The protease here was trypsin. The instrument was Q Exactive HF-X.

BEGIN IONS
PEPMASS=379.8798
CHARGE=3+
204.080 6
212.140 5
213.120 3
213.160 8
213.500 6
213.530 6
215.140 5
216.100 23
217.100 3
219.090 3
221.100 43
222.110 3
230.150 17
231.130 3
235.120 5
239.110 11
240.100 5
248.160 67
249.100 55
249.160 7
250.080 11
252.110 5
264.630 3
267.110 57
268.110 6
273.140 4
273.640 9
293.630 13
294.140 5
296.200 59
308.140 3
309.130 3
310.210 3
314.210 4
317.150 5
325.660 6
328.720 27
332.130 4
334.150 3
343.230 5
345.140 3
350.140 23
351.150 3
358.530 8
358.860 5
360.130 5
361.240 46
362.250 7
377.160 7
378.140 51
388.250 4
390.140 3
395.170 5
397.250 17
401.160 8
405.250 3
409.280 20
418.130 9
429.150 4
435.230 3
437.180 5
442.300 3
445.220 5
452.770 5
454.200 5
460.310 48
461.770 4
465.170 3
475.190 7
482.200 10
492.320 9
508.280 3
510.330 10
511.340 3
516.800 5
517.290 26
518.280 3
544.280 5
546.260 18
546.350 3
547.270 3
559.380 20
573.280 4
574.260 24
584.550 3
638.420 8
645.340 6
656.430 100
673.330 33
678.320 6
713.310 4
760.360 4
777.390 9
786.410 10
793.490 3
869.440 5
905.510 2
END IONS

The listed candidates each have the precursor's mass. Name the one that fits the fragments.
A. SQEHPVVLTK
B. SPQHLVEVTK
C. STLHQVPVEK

Answer: A
Matched b and y fragment ions: 14 for A, 1 for B and 0 for C.

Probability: 0.99
Ion assignments: 656.430 y(6), 248.160 y(2), 267.110 int(EH), 249.100 int(EH-H2O), 460.310 y(4), 361.240 y(3), 328.720 y(6)^2+, 517.290 y(9)-NH3^2+, 216.100 b(2), 559.380 y(5), 409.280 int(PVVL), 230.150 y(2)-H2O, 397.250 y(7)^2+, 482.200 b(4), 510.330 int(PVVLT), 777.390 b(7), 213.160 int(VL), 638.420 y(6)-H2O, 678.320 b(6), 452.770 y(8)-H2O^2+, 215.140 int(LT), 516.800 y(9)-H2O^2+, 454.200 a(4), 235.120 int(HP), 343.230 y(3)-H2O, 461.770 y(8)^2+, 760.360 b(7)-NH3, 231.130 y(2)-NH3, 442.300 y(4)-H2O, 793.490 y(7), 465.170 b(4)-NH3, 345.140 b(3), 905.510 y(8)-NH3